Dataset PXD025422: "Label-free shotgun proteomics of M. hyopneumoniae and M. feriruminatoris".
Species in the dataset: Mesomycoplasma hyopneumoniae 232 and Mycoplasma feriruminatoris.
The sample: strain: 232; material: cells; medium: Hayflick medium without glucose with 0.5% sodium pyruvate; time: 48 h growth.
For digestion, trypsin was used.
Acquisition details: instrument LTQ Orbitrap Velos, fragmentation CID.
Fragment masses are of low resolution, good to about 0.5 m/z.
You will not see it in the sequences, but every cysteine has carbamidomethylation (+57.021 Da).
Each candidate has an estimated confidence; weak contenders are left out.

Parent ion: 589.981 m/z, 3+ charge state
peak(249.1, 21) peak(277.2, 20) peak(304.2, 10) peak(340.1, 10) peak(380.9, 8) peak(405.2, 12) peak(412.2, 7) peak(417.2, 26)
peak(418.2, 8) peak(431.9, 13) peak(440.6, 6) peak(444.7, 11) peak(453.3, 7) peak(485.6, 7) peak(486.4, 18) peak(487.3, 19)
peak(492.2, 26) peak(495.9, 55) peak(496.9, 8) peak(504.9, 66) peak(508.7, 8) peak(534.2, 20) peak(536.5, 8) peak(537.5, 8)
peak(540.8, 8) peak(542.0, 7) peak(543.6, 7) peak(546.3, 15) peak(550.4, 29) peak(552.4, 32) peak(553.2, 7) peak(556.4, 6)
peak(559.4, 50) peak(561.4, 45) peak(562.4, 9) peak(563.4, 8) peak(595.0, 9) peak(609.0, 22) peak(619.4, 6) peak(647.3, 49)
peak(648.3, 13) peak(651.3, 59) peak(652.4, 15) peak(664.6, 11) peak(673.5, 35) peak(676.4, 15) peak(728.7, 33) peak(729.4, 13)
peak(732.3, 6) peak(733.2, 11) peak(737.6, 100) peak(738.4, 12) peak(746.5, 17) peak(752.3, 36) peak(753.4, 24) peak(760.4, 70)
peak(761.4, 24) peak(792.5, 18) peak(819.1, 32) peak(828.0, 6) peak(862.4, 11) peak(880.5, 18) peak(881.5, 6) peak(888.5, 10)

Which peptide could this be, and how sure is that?
- IYQELIQQTAYLER: 0.99

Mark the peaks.
304.2 y2, 417.2 y3, 651.3 y5, 752.3 y6, 880.5 y7, 440.6 y7^2+, 504.9 y8^2+, 561.4 y9^2+, 746.5 y12^2+, 828.0 y13^2+, 277.2 b2, 405.2 b3, 534.2 b4, 647.3 b5, 760.4 b6, 888.5 b7, 444.7 b7^2+, 508.7 b8^2+, 559.4 b9^2+, 595.0 b10^2+, 676.4 b11^2+, 550.4 b9-H2O^2+, 249.1 a2, 418.2 y3 isotope, 648.3 b5 isotope, 652.4 y5 isotope, 761.4 b6 isotope, 881.5 y7 isotope

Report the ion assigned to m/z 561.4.
Peak at m/z 561.4, assigned y9^2+: the last 9 residues (IQQTAYLER), charge 2+.